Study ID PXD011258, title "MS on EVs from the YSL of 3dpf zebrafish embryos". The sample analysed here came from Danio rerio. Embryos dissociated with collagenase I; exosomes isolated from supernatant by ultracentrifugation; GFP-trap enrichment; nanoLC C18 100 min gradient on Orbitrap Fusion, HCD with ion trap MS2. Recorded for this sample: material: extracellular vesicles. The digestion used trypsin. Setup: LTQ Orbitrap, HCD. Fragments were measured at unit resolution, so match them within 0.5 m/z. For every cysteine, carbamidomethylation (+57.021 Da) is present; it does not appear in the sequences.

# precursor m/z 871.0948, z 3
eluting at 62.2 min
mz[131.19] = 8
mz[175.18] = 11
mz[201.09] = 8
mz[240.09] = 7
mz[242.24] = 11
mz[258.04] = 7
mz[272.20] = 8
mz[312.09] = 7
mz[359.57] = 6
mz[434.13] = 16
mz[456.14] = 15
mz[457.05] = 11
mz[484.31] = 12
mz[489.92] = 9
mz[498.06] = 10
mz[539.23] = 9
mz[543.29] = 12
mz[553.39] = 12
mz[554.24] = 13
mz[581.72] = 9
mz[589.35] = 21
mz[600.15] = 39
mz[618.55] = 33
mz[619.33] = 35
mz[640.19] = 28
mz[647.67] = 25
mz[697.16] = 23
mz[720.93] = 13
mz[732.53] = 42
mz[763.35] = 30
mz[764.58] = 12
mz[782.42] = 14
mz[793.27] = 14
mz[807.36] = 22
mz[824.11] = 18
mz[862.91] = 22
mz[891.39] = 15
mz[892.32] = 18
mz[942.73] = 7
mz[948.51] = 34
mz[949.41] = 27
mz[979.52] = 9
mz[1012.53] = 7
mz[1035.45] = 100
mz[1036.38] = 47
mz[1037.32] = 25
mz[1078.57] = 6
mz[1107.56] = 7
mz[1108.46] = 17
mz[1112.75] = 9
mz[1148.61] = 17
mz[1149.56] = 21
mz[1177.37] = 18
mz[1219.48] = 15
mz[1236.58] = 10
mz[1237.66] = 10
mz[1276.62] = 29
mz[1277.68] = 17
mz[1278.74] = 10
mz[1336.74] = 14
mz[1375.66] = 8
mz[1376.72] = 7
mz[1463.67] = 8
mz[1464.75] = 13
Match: LQQQAHCLQEVGAISGQYGSPSPR (99%)
Elemental formula: C110H175N35O37S; Calculated mass: 2610.2609 Da; Error: +0.6 ppm; Backbone bonds with an ion: 16 of 23; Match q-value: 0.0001; Protein: Proline-, glutamic acid- and leucine-rich protein 1 (pelp1, A0AA52KV99); Organism: Danio rerio; Order taken from the database: L1-Q2, Q3-L8, P21-S22
Fragment ions:
* 1035.45 = y10
* 1036.38 = y10 iso1
* 732.53 = b13++
* 600.15 = y6
* 948.51 = y9
* 618.55 = b10++
* 763.35 = y7
* 1276.62 = y13
* 697.16 = b12++
* 1277.68 = y13 iso1
* 1148.61 = y11
* 891.39 = y8
* 456.14 = y4
* 554.24 = b9++
* 543.29 = y5
* 242.24 = b2
* 175.18 = y1
* 1236.58 = b10
* 979.52 = b8
* 1112.75 = y21-H2O++
* 1463.67 = b13
* 272.20 = y2
* 1375.66 = y14
* 1376.72 = y14 iso1
* 1107.56 = b9
* 1078.57 = b20++